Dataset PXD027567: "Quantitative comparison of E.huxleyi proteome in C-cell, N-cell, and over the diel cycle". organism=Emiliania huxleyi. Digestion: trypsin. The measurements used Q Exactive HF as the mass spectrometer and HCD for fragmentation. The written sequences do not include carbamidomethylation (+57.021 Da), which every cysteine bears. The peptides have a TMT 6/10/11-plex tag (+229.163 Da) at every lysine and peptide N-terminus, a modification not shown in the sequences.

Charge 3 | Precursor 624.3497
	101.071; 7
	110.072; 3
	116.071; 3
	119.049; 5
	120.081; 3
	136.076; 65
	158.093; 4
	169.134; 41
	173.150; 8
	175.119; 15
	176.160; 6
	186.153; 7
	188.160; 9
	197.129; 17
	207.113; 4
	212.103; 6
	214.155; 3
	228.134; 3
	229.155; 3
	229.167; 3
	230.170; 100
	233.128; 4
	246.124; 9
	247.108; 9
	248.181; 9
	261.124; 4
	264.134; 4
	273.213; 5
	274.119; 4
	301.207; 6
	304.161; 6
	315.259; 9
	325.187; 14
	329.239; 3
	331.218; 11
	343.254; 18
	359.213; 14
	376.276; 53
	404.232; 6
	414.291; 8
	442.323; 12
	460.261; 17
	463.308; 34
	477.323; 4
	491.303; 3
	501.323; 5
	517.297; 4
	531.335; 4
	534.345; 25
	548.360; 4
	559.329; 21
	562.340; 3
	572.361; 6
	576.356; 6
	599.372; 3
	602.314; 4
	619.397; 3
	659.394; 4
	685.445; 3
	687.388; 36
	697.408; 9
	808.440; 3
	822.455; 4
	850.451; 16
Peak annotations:
ion	m/z
y1	376.276
y2	463.308
y3	534.345
y4	697.408
b1	359.213
b2	460.261
b3	559.329
b4	687.388
b5	850.451
y5-NH3	808.440
y5-H2O++	404.232
a1	331.218
a3	531.335
a4	659.394
a5	822.455
internal-PV-CO	169.134
internal-PV	197.129
internal-VQ	228.134
internal-YP-CO	233.128
internal-YP	261.124
internal-PVQ	325.187
imm. Q	101.071
imm. Y	136.076
whole tag	230.170
Likeliest peptide: ETVQYPVQYASK
Certainty: 0.99
Modifications: only the fixed ones; Error: +1.6 ppm; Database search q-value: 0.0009; Source protein: Cell division cycle protein 48 (EMIHUDRAFT_421356, R1F027); Position in protein: 575-586; Precursor neutral mass: 1870.027 Da